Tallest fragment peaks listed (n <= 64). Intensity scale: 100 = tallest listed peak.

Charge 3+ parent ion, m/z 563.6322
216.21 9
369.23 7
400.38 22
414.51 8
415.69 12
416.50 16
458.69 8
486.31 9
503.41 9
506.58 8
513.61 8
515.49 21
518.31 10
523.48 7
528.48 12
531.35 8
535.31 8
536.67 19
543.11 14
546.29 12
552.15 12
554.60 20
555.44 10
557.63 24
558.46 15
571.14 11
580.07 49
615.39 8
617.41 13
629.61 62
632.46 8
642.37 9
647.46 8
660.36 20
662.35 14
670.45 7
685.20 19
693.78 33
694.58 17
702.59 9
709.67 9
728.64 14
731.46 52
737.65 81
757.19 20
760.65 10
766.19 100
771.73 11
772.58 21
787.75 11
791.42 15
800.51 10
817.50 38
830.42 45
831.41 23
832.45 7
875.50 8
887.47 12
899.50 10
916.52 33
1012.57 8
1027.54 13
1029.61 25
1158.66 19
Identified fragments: {"647.46": "y5", "817.50": "y7", "916.52": "y8", "458.69": "y8++", "1029.61": "y9", "515.49": "y9++", "1158.66": "y10", "580.07": "y10++", "629.61": "y11++", "693.78": "y12++", "737.65": "y13++", "766.19": "y14++", "216.21": "b2", "531.35": "b5", "660.36": "b6", "899.50": "y8-NH3", "1012.57": "y9-NH3", "642.37": "b6-H2O", "557.63": "precursor-H2O+++"}
Peptide candidates:
1) [Carbamidomethyl]-TGSEVEIVGLRDTQK [60%]
2) anything else [40%]
Precursor neutral mass: 1687.875 Da

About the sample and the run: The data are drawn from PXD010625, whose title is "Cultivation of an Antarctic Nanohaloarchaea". Experimental condition: run type: fraction series; organism: Candidatus Nanohaloarchaeum antarcticus with Halorubrum lacusprofundi (enrichment co-culture); material: cells (whole cell protein extract); extract: SDS-PAGE gel slice, in-gel trypsin digest; fraction: gel slice below 52 kDa. Proteolytic enzyme: trypsin. Instrument for these spectra: Orbitrap Fusion Lumos. Fragment tolerance: 0.5 m/z.